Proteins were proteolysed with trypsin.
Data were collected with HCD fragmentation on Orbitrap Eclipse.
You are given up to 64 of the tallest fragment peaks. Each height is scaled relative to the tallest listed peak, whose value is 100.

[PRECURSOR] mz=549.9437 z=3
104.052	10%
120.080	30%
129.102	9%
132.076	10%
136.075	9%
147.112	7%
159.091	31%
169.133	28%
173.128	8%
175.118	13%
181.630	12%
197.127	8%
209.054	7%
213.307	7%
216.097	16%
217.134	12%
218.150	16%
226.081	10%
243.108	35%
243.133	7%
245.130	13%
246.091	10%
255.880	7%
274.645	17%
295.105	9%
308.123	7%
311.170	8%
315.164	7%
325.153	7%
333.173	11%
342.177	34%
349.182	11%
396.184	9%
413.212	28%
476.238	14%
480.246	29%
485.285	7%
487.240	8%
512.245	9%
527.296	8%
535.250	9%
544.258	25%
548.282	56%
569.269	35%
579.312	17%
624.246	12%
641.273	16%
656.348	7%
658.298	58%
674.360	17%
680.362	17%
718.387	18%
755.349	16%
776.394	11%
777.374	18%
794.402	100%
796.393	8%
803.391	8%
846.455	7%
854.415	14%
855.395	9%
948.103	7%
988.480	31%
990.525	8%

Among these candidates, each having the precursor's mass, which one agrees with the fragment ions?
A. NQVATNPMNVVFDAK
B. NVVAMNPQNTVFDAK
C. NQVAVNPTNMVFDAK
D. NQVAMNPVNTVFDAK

Pick D, NQVAMNPVNTVFDAK. Matched b and y ions per candidate: 8 for A, 8 for B, 8 for C and 15 for D.

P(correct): 0.99
Fragment matches:
y7	794.402
b6	658.298
b2	243.108
b3	342.177
F immonium	120.080
y4	480.246
int. PV-CO	169.133
b4	413.212
b5	544.258
y7-NH3	777.374
y6	680.362
y5	579.312
y2	218.150
b7	755.349
b6-NH3	641.273
int. NT	216.097
b8	854.415
y7-H2O	776.394
y3	333.173
int. MN	246.091
M immonium	104.052
b2-NH3	226.081
y1-H2O	129.102
b4-NH3	396.184
y9	990.525
int. PV	197.127
int. NPV	311.170
b3-NH3	325.153
y3-H2O	315.164
y1	147.112